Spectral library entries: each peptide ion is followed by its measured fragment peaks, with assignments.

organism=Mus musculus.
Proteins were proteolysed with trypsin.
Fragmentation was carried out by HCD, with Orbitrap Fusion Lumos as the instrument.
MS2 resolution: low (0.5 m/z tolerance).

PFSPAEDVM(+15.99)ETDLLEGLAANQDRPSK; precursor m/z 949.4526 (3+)
(147.12,205) = y1
(217.11,572) = a2
(245.13,542) = b2
(332.07,648) = b3
(487.24,261) = y4
(775.32,235)
(839.00,440) = y23+++
(839.31,403)
(839.68,304)
(844.37,223) = y7
(848.90,348)
(862.41,234)
(868.04,585) = y24+++
(868.51,350)
(879.30,237)
(915.37,372) = y8
(917.95,221)
(927.92,253)
(928.37,302)
(940.43,234)
(943.51,434) = prec-H2O+++
(944.11,263)
(986.40,442) = y9
(987.28,264) = y9 13C
(1011.47,228)
(1052.34,200) = y19++
(1156.54,430) = y11
(1226.49,291)
(1249.53,287)
(1258.02,1000) = y23++
(1258.52,956)
(1258.97,507)
(1269.80,419)
(1285.56,292) = y12
(1286.60,244) = y12 13C
(1301.49,601) = y24++
(1301.97,469)
(1302.52,342)
(1335.43,267) = b12
(1375.52,249) = y25++
Match confidence: firm